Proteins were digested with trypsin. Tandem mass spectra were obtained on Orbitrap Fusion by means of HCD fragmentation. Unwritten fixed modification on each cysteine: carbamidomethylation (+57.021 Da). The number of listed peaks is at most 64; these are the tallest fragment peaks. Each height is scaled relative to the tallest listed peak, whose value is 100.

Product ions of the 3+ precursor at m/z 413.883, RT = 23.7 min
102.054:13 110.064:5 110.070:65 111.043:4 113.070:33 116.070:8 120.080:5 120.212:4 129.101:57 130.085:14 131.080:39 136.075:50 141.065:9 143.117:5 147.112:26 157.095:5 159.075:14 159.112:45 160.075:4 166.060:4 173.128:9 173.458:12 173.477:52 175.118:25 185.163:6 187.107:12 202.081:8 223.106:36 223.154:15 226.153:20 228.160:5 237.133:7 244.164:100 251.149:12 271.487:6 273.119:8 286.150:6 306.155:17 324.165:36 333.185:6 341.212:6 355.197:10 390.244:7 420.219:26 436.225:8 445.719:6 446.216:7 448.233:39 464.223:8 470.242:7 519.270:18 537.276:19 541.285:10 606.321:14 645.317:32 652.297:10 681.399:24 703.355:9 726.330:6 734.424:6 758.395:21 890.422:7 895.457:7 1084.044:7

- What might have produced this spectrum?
  GTSVHISNAEPK (0.99)

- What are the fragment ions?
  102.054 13 immonium E
110.064 5 ?
110.070 65 immonium H
111.043 4 ?
113.070 33 ?
116.070 8 ?
120.080 5 ?
120.212 4 ?
129.101 57 y1-H2O
130.085 14 y1-NH3
131.080 39 a2
136.075 50 ?
141.065 9 b2-H2O
143.117 5 ?
147.112 26 y1
157.095 5 ?
159.075 14 b2
159.112 45 ?
160.075 4 ?
166.060 4 ?
173.128 9 ?
173.458 12 ?
173.477 52 ?
175.118 25 ?
185.163 6 ?
187.107 12 y3^2+
202.081 8 ?
223.106 36 ?
223.154 15 ?
226.153 20 y2-H2O
228.160 5 ?
237.133 7 ?
244.164 100 y2
251.149 12 ?
271.487 6 ?
273.119 8 SNA internal
286.150 6 ?
306.155 17 SVH-H2O internal
324.165 36 SVH internal
333.185 6 ?
341.212 6 ?
355.197 10 y3-H2O
390.244 7 ?
420.219 26 ?
436.225 8 ?
445.719 6 ?
446.216 7 ?
448.233 39 y8^2+
464.223 8 b5-H2O
470.242 7 ?
519.270 18 ?
537.276 19 ?
541.285 10 y10^2+
606.321 14 ?
645.317 32 y6
652.297 10 ?
681.399 24 ?
703.355 9 ?
726.330 6 ?
734.424 6 ?
758.395 21 y7
890.422 7 ?
895.457 7 y8
1084.044 7 ?

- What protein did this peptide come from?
  TAR DNA-binding protein 43 (ROHU_029908, A0A498LTK5), residues 258 to 269 (shared; other genes: 1).